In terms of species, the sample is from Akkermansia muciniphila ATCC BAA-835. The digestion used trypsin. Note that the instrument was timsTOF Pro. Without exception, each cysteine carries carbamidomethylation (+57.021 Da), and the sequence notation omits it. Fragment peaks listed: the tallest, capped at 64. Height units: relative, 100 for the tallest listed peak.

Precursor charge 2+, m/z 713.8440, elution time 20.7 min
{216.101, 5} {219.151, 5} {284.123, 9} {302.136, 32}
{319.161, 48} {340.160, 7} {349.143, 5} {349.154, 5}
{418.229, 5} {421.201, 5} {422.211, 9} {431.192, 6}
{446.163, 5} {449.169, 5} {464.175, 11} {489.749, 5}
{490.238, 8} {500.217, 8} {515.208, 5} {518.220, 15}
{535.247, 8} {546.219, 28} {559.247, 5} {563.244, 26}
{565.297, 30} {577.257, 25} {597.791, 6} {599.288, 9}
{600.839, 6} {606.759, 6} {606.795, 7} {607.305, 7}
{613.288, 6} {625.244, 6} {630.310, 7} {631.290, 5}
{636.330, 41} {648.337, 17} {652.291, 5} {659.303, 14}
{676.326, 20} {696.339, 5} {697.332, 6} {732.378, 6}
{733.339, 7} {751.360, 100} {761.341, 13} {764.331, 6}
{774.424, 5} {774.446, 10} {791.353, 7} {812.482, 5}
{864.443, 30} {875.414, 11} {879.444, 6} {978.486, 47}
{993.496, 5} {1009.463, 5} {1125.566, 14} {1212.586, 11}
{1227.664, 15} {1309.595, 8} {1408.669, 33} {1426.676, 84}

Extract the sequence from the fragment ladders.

The precursor at m/z 713.8440 with charge 2+ has a neutral mass of 1425.673 Da.

y ions, from the C-terminus, starting at water plus a proton (19.018):
y ion 319.161: +300.143 = a gap, left open
y ion 418.229: +99.068 = V
y ion 565.297: +147.068 = F
y ion 636.330: +71.033 = A
y ion 751.360: +115.030 = D
y ion 864.443: +113.083 = L/I
y ion 978.486: +114.043 = N
y ion 1212.586: +234.100 = a gap consistent with A + Y, or F + S, or H + P
Last y ion to MH+: 214.09 = a gap consistent with D + V

b ladder, read from the N-terminal end, beginning with a proton (1.007):
b ion 302.136: +301.129 = a gap, left open
b ion 563.244: +261.108 = a gap consistent with F + N
b ion 676.326: +113.082 = L/I
b ion 791.353: +115.027 = D
b ion 1009.463: +218.110 = a gap consistent with A + F

Across the two ladders, b 302.136 to the complement of y 1212.586: 87.03 = S
Across the two ladders, b 302.136 to the complement of y 978.486: 147.07 = F

These steps get as far as [214.09]SFNLDAFV[300.143], leaving the gaps open. Each L may be isoleucine.

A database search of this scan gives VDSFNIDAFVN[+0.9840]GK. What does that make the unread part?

VD weighs 214.095, for the gap of 214.09.
N[+0.9840]GK weighs 300.143, for the gap of 300.143.
Total: 1425.678 Da calculated, 1425.673 Da from the precursor.

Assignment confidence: 0.95
Peak labels:
| m/z | ion |
|---|---|
| 284.123 | b(3)-H2O |
| 302.136 | b(3) |
| 319.161 | y(3) |
| 418.229 | y(4) |
| 431.192 | b(4)-H2O |
| 464.175 | int(DSFN) |
| 489.749 | y(9) 2+ |
| 535.247 | a(5) |
| 546.219 | b(5)-NH3 |
| 563.244 | b(5) |
| 565.297 | y(5) |
| 597.791 | y(11)-H2O 2+ |
| 606.795 | y(11) 2+ |
| 636.330 | y(6) |
| 648.337 | a(6) |
| 659.303 | b(6)-NH3 |
| 676.326 | b(6) |
| 751.360 | y(7) |
| 791.353 | b(7) |
| 864.443 | y(8) |
| 978.486 | y(9) |
| 1009.463 | b(9) |
| 1212.586 | y(11) |
| 1309.595 | y(12)-H2O |
| 1426.676 | parent |